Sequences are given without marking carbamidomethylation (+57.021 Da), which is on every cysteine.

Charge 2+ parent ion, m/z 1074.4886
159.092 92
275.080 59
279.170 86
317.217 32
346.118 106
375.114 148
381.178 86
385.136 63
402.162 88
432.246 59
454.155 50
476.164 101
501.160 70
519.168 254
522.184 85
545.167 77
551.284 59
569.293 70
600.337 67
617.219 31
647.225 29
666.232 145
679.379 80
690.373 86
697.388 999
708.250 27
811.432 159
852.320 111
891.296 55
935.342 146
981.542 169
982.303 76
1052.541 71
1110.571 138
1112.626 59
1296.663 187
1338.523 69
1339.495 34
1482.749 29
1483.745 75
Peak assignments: y_3 at 317.217, y_4 at 432.246, y_6 at 600.337, y_7 at 697.388, y_8 at 811.432, y_10 at 981.542, y_11 at 1110.571, y_12 at 1296.663, y_13 at 1482.749, b_5 at 519.168, b_6 at 666.232, b_7 at 852.320, y_7-H2O at 679.379, b_5-H2O at 501.160, int. SDGD at 375.114, int. PPAD at 381.178, int. PPADGI at 551.284, imm(W) at 159.092
Best candidate: [+43.0058]-TSDGDFWWEGLNPPADGIK
Conf.: probable, 85%
Modifications: carbamylation on the N-terminus
Calculated mass: 2146.9596 Da
Mass error: +1.4 ppm
Explained intensity: 65%
Cleavages seen: 10 of 18
Protein match: phosphoenolpyruvate carboxykinase (GTP) (NEMVEDRAFT_v1g166171, A7S417)
Protein's organism: Nematostella vectensis
Observed mass: 2146.963 Da
Stretches of unproven order: T1-D5, G10-L11, P14-A15, G17-K19

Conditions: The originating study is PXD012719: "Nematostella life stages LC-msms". The specimen is from Nematostella vectensis. The proteins were cleaved with trypsin. The mass spectrometer used was Q Exactive, with HCD as the fragmentation method.